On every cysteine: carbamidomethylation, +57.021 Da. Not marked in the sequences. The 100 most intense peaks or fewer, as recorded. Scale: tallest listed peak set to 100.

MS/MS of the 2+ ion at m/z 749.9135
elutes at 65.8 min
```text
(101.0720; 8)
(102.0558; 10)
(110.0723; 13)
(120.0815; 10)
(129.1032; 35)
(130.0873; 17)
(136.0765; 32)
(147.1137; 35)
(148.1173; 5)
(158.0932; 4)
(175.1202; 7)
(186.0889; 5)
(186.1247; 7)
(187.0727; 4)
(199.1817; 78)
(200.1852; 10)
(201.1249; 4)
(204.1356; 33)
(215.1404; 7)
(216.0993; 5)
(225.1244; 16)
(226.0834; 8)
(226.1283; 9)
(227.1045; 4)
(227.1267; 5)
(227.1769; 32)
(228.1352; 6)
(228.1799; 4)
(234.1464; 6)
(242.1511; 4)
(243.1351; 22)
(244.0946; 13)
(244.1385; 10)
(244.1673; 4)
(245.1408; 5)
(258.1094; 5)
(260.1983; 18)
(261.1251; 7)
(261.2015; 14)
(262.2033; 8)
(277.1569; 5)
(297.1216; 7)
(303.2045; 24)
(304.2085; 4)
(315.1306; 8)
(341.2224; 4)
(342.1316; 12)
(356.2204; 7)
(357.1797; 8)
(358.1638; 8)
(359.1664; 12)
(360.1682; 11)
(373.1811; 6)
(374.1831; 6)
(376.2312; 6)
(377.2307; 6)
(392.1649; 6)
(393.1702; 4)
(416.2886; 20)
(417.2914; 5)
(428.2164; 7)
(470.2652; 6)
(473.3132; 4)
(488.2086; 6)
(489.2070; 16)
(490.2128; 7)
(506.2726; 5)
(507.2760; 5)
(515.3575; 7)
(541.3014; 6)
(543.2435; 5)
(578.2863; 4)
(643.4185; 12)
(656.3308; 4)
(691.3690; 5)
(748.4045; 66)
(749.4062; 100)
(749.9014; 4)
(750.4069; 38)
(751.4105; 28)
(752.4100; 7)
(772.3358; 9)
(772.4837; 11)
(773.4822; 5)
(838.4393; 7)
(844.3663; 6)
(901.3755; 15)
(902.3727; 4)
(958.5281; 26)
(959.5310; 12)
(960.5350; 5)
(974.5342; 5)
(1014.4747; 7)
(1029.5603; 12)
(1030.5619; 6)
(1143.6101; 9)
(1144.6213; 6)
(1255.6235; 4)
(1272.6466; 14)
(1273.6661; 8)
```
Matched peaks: 102.0558 is immonium E, 129.1032 is y1-18, 130.0873 is y1-17, 147.1137 is y1, 148.1173 is y1+i, 186.1247 is y2-18, 199.1817 is a2, 200.1852 is a2+i, 204.1356 is y2, 227.1769 is b2, 228.1352 is int. GAV, 228.1799 is b2+i, 258.1094 is int. AGE, 297.1216 is int. ENA-18, 303.2045 is y3, 304.2085 is y3+i, 315.1306 is int. ENA, 341.2224 is int. GAVI, 356.2204 is b3, 357.1797 is int. IEN, 416.2886 is y4, 417.2914 is y4+i, 428.2164 is int. IENA, 470.2652 is b4, 515.3575 is y5, 541.3014 is b5, 643.4185 is y7, 958.5281 is y10, 959.5310 is y10+i, 960.5350 is y10+2i, 1029.5603 is y11, 1030.5619 is y11+i, 1143.6101 is y12, 1144.6213 is y12+i, 1255.6235 is y13-17, 1272.6466 is y13
Putative peptide: IIENAGEEGAVIVGK, 0.99
Mods: none | Elemental formula: C65H111N17O23 | Theoretical neutral mass: 1497.8039 Da | Precursor error: +5.7 ppm | Intensity explained: 41% | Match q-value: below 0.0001 | Protein's organism: Candida albicans | Neutral mass: 1497.812 Da | Order not shown by the fragments: G6-E8, G9-A10

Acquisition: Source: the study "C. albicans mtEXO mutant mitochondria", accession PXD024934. Organism: Candida albicans. Conditions of this sample: material: isolated mitochondria; extract: FASP trypsin digest. Proteolytic enzyme: trypsin. The spectra come from LTQ Orbitrap Elite, and fragmentation was by HCD.